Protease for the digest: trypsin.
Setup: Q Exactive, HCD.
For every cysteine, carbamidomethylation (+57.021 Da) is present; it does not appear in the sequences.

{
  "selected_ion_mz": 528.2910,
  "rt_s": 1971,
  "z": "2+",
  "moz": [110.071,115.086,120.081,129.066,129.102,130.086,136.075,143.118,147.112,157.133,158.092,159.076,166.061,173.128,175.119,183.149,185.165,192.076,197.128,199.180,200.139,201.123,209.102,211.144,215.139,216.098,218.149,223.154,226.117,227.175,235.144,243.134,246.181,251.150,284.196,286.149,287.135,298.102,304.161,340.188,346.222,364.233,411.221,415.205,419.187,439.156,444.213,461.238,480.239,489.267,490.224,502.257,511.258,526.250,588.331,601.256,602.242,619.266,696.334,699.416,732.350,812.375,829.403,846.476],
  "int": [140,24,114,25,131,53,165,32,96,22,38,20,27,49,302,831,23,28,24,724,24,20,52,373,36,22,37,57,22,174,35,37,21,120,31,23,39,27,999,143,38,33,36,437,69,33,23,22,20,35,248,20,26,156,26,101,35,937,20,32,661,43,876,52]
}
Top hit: LLPLEADER
Certainty: firm, 99%
Competing matches: -
Modified residues: none | Precursor error: +1.5 ppm | Matched intensity: 80% | Backbone bonds with an ion: 7 of 8 | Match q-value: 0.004 | Neutral mass: 1054.567 Da | Termini: one end was not made by the enzyme | Order not shown by the fragments: none
Assigned peaks:
304.161 y2
619.266 y5
829.403 y7
183.149 LP-CO internal
199.180 a2
732.350 y6
415.205 y7²⁺
211.144 LP internal
175.119 y1
490.224 y4
227.175 b2
526.250 PLEAD internal
340.188 PLE internal
601.256 y5-H2O
419.187 y3
812.375 y7-NH3
287.135 y2-NH3
158.092 y1-NH3
243.134 LE internal
411.221 PLEA internal
215.139 LE-CO internal
602.242 y5-NH3
286.149 y2-H2O